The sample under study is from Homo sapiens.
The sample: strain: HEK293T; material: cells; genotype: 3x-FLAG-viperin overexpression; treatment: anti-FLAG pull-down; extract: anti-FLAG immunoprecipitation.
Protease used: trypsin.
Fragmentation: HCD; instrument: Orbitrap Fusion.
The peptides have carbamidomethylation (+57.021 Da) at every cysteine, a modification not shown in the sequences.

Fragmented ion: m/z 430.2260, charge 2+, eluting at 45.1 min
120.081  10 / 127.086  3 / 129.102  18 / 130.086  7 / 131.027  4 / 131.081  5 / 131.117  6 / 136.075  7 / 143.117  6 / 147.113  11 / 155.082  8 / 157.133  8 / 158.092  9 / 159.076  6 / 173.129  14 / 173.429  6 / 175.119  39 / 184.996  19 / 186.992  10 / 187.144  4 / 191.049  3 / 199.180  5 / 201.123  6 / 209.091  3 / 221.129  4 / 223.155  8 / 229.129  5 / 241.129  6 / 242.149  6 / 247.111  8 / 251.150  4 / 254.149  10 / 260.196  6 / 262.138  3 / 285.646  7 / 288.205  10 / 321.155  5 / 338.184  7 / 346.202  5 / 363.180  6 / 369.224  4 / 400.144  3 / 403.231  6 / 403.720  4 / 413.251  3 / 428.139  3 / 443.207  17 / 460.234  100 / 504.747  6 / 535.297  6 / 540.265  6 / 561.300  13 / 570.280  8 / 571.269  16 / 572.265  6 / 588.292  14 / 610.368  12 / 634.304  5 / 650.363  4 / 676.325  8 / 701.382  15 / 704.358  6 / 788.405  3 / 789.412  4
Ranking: {"ASLQPGMR": 0.99}
Modifications: none | Precursor error: -0.8 ppm | Cleavages seen: 6 of 7 | From protein: Unhealthy ribosome biogenesis protein 2 homolog (URB2, Q14146) | Residues: 1491-1498 | Organism: Homo sapiens | Precursor neutral mass: 858.437 Da
Fragment ions:
127.086 int. PG-CO
131.081 a2
155.082 int. PG
158.092 y1-NH3
159.076 b2
173.129 int. SL-CO
175.119 y1
201.123 int. SL
242.149 int. LQ
254.149 b3-H2O
363.180 y3
443.207 y4-NH3
460.234 y4
571.269 y5-NH3
588.292 y5
701.382 y6
788.405 y7